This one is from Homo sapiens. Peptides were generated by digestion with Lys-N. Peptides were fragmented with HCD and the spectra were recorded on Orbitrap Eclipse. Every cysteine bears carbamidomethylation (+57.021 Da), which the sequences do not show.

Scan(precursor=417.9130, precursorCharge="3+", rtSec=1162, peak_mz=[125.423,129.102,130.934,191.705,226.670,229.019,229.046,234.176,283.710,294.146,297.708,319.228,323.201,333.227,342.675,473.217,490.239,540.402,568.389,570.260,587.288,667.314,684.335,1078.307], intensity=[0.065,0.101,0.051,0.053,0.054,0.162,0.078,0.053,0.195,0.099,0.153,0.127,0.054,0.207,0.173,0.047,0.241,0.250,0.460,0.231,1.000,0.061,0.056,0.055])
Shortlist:
1. KRIVAPPGGRSN: very likely, 90%
Formula: C53H94N20O15
Precursor mass error: -2.9 ppm
Backbone bonds with an ion: 3 of 11
Termini: one end was not made by the enzyme
Stretches of unproven order: K1-A5, G8-N12
Fragment ions: y5 = 490.239 | y6 = 587.288 | y6++ = 294.146 | y7 = 684.335 | y7++ = 342.675 | b5 = 568.389 | b6++ = 333.227 | y5-NH3 = 473.217 | y6-NH3 = 570.260 | y7-NH3 = 667.314